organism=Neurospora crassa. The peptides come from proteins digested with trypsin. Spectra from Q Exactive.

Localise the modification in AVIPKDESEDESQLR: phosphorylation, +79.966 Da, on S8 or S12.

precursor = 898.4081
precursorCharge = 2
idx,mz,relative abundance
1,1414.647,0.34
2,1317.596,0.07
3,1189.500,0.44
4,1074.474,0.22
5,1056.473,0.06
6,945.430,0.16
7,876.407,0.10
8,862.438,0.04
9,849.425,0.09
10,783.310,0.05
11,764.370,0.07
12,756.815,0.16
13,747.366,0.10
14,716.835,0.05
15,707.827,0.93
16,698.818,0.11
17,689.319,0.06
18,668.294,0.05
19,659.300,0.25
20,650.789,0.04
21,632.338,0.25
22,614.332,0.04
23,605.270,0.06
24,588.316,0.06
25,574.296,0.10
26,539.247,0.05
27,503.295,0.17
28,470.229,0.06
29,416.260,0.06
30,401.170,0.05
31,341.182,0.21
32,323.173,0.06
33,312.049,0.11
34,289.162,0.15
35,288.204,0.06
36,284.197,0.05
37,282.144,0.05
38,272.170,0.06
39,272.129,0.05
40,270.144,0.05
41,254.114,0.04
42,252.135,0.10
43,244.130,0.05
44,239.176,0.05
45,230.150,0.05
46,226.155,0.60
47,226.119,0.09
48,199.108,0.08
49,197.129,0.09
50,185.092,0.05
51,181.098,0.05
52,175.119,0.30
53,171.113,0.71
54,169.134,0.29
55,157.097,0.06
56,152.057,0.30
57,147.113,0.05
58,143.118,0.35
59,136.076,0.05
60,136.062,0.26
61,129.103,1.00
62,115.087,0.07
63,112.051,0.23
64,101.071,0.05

AVIPKDES[+79.9663]EDESQLR, with S8 as the site. ion(s): y4 at 503.295, y5 at 632.338 and y6 at 747.366 | fits: S8 | does not fit: S12.

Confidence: very strong
Fragment assignments: {"101.071": "immonium Q", "143.118": "a2", "171.113": "b2", "175.119": "y1", "226.155": "internal-PK", "244.130": "internal-KD", "284.197": "b3", "288.204": "y2", "341.182": "internal-PKD", "416.260": "y3", "503.295": "y4", "614.332": "y5-18", "632.338": "y5", "659.300": "y11-98^2+", "707.827": "y12-98^2+", "747.366": "y6", "756.815": "y12^2+", "764.370": "y13-98^2+", "849.425": "precursor-98^2+", "876.407": "y7", "945.430": "y8-98", "1074.474": "y9-98", "1189.500": "y10-98", "1317.596": "y11-98", "1414.647": "y12-98"}